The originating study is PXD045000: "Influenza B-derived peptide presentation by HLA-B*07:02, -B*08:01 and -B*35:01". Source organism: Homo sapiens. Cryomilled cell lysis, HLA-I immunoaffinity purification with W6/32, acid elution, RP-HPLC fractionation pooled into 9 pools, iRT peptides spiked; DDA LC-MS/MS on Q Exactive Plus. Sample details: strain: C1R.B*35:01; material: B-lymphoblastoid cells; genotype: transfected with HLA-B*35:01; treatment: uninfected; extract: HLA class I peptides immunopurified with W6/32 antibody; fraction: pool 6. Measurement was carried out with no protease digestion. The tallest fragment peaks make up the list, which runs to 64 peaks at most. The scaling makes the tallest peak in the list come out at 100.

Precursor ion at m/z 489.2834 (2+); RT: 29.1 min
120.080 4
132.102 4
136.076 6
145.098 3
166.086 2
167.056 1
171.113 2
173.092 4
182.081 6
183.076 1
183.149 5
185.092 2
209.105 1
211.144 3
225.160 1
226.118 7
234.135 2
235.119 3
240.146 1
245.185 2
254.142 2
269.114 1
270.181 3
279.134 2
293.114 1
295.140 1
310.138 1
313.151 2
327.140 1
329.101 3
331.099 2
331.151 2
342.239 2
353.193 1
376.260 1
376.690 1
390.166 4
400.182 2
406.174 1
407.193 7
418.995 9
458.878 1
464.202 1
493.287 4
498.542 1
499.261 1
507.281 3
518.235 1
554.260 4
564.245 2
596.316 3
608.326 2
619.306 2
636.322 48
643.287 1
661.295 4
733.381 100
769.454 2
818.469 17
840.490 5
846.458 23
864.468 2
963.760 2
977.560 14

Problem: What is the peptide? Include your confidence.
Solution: {"HARAAEPLL": "99%"}

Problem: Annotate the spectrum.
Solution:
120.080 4 unknown
132.102 4 y1+
136.076 6 unknown
145.098 3 unknown
166.086 2 unknown
167.056 1 unknown
171.113 2 unknown
173.092 4 unknown
182.081 6 unknown
183.076 1 unknown
183.149 5 internal PL-CO
185.092 2 unknown
209.105 1 b2+
211.144 3 internal PL
225.160 1 unknown
226.118 7 unknown
234.135 2 unknown
235.119 3 unknown
240.146 1 unknown
245.185 2 y2+
254.142 2 b5++
269.114 1 unknown
270.181 3 unknown
279.134 2 unknown
293.114 1 unknown
295.140 1 unknown
310.138 1 unknown
313.151 2 unknown
327.140 1 unknown
329.101 3 unknown
331.099 2 unknown
331.151 2 unknown
342.239 2 y3+
353.193 1 unknown
376.260 1 unknown
376.690 1 unknown
390.166 4 unknown
400.182 2 unknown
406.174 1 unknown
407.193 7 unknown
418.995 9 unknown
458.878 1 unknown
464.202 1 unknown
493.287 4 unknown
498.542 1 unknown
499.261 1 unknown
507.281 3 b5+
518.235 1 unknown
554.260 4 unknown
564.245 2 unknown
596.316 3 unknown
608.326 2 a6+
619.306 2 b6-NH3+
636.322 48 b6+
643.287 1 unknown
661.295 4 unknown
733.381 100 b7+
769.454 2 y7+
818.469 17 a8+
840.490 5 y8+
846.458 23 b8+
864.468 2 unknown
963.760 2 unknown
977.560 14 parent+